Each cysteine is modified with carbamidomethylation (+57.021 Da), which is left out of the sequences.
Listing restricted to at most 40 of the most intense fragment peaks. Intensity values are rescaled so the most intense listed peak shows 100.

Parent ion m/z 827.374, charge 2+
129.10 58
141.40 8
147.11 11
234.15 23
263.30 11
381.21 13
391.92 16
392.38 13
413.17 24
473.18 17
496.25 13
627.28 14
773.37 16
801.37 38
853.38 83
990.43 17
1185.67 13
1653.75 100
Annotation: 129.10 (y_1-H2O), 147.11 (y_1), 234.15 (y_2), 381.21 (y_3), 496.25 (y_4), 627.28 (y_5), 773.37 (a_6), 801.37 (b_6), 853.38 (y_7), 990.43 (y_8), 1653.75 (precursor)
Proposed peptides:
1. KFMEQHPEMDFSK [high]
Formula: C73H108N18O22S2
Calculated monoisotopic mass: 1652.7327 Da
Matched intensity: 79%
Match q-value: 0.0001
Neutral mass: 1652.733 Da
Order not shown by the fragments: K1-Q5, P7-E8

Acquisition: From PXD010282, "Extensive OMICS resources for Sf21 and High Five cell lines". Species in the dataset: Spodoptera frugiperda and Trichoplusia ni. Recorded for this sample: strain: High Five; material: cells; extract: tryptic peptides, high pH reversed-phase prefractionated; method: MaxQuant Andromeda peak list, HCD FTMS. Enzymatic digestion was performed using trypsin. Multiply charged fragments may be listed at their singly charged m/z, since the data were charge-deconvoluted.